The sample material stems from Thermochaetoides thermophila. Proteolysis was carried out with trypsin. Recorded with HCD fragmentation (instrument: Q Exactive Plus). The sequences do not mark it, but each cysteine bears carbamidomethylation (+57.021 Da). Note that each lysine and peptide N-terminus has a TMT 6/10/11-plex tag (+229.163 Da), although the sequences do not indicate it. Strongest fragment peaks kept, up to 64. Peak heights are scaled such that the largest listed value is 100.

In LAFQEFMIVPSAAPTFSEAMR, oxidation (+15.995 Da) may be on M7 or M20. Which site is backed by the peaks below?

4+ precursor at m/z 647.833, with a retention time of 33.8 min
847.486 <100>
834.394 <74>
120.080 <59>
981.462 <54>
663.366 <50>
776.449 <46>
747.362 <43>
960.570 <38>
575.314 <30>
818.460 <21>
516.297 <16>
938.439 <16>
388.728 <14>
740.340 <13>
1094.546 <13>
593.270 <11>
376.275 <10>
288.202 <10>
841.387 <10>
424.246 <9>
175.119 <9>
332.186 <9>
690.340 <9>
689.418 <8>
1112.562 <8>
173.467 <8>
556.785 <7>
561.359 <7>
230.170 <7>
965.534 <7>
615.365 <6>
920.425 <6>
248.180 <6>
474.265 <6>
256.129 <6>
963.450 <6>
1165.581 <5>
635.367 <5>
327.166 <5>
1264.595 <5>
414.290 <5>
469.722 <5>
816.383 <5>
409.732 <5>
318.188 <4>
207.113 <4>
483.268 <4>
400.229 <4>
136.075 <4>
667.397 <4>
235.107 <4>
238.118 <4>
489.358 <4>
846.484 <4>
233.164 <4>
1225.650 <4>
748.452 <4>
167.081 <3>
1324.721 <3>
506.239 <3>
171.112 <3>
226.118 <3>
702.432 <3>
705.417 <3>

M7 is the modified position, so the peptide reads LAFQEFM(+15.99)IVPSAAPTFSEAMR. Localization to M7 is in line with y5 at 593.270, y6 at 740.340 and y8 at 938.439; localization to M20 is not.

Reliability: 0.99
Ions assigned:
- F immonium, 120.080
- y1, 175.119
- intact tag, 230.170
- int. PSA-H2O, 238.118
- int. PSA, 256.129
- int. PSAA, 327.166
- b2, 414.290
- y8++, 469.722
- y4, 506.239
- b3, 561.359
- y5, 593.270
- b4, 689.418
- y6, 740.340
- b5, 818.460
- y7, 841.387
- y8-H2O, 920.425
- y8, 938.439
- b6, 965.534
- b7-H2O, 1094.546
- b7, 1112.562
- b8, 1225.650
- y12, 1264.595
- b9, 1324.721
Looks chimeric with: TQGFLALFSGDTGEIR (3+, m/z 647.68): y2 288.202, y4 474.265, b3 516.297, y5 575.314, b4 663.366, y6 690.340, y7 747.362, b5 776.449, y8 834.394, b6 847.486, b7 960.570, y9 981.462, y11 1165.581